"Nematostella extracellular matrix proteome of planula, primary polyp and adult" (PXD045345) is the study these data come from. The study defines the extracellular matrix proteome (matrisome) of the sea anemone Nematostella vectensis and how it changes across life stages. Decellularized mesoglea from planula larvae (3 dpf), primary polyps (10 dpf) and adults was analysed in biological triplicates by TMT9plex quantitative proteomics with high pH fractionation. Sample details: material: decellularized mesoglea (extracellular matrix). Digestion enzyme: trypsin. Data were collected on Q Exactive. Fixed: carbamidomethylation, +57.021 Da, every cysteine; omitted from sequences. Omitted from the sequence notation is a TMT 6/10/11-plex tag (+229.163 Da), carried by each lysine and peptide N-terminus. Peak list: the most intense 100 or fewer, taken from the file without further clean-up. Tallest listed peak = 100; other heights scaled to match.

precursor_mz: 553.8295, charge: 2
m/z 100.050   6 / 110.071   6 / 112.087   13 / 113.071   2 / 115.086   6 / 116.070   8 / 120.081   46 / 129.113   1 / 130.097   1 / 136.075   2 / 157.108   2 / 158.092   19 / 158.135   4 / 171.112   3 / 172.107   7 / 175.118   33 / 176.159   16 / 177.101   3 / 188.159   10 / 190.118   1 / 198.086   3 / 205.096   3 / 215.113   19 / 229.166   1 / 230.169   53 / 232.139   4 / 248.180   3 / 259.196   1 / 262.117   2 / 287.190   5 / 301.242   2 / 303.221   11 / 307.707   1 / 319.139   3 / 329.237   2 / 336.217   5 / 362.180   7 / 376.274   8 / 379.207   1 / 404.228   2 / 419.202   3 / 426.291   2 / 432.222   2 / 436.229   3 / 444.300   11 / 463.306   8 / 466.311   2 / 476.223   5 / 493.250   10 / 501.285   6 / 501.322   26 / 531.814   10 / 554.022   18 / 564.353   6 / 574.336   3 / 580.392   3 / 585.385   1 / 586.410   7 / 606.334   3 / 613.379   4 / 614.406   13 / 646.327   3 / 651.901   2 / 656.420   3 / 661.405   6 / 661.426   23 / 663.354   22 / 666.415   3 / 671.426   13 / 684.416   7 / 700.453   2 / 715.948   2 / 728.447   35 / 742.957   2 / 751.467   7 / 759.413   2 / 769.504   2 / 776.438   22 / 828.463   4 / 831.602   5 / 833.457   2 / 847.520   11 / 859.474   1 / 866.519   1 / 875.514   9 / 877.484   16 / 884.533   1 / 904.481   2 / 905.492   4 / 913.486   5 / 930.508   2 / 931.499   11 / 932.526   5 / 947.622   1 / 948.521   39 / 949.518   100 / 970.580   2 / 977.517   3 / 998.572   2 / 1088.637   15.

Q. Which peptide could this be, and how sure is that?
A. TLGIGGFGR
Match confidence: very high
Next best: none close

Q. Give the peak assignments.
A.
175.118  y1
232.139  y2
379.207  y3
436.229  y4
493.250  y5
606.334  y6
663.354  y7
776.438  y8
444.300  b2
501.322  b3
614.406  b4
671.426  b5
728.447  b6
875.514  b7
157.108  y1-H2O
158.092  y1-NH3
215.113  y2-NH3
362.180  y3-NH3
419.202  y4-NH3
476.223  y5-NH3
646.327  y7-NH3
759.413  y8-NH3
426.291  b2-H2O
303.221  a1
586.410  a4
700.453  a6
847.520  a7
262.117  int. GGF
319.139  int. GGFG
112.087  immonium R-NH3
120.081  immonium F
129.113  immonium R
230.169  whole tag

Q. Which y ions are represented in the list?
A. y1, y2, y3, y4, y5, y6, y7 and y8.

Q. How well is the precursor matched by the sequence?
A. The error is -0.2 ppm, given a calculated m/z of 553.8296.